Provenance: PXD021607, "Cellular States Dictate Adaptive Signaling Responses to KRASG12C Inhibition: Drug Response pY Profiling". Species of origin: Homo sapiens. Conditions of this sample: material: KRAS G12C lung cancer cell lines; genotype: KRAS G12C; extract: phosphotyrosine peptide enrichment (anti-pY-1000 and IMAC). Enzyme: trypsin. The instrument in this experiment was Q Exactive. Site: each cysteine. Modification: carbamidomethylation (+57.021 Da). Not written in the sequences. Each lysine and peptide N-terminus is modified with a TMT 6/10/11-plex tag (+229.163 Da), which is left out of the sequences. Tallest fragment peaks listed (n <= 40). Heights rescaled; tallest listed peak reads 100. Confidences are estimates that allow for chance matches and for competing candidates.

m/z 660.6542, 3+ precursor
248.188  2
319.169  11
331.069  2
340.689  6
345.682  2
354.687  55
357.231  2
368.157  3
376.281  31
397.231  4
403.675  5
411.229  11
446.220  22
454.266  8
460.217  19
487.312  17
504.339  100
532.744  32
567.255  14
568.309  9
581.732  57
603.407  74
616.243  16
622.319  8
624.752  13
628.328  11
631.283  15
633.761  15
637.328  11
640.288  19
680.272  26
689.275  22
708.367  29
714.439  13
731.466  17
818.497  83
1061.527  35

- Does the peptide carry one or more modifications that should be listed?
  Yes. The peptide carries the following: phosphorylation on S4 and phosphorylation on Y7.

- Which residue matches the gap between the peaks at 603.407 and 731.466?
  A difference of 128.059 is observed; it matches glutamine (Q), residue mass 128.059.

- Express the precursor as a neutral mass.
  It comes to 1978.941 Da, via (m/z − 1.00728) × 3.

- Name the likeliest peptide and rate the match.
  SHNS(ph)ALY(ph)SQVQK (95%)

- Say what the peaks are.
  319.169: b4-H3PO4 2+ | 331.069: internal Y(ph)S | 354.687: b5-H3PO4 2+ | 368.157: b4 2+ | 376.281: y1 | 403.675: b5 2+ | 411.229: b6-H3PO4 2+ | 454.266: b2 | 460.217: b6 2+ | 487.312: y2-NH3 | 504.339: y2 | 532.744: b7-H3PO4 2+ | 568.309: b3 | 581.732: b7 2+ | 603.407: y3 | 616.243: b8-H2O 2+ | 637.328: b4-H3PO4 | 640.288: b9-H3PO4 2+ | 680.272: b9-H2O 2+ | 689.275: b9 2+ | 708.367: b5-H3PO4 | 714.439: y4-NH3 | 731.466: y4 | 818.497: y5 | 1061.527: y6

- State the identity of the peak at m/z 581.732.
  It is b7 2+ at m/z 581.732: the first 7 residues (SHNSALY), charge 2+.

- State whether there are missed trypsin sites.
  No site was missed.

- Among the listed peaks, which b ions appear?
  b2, b3, b4, b5, b6, b7 and b9.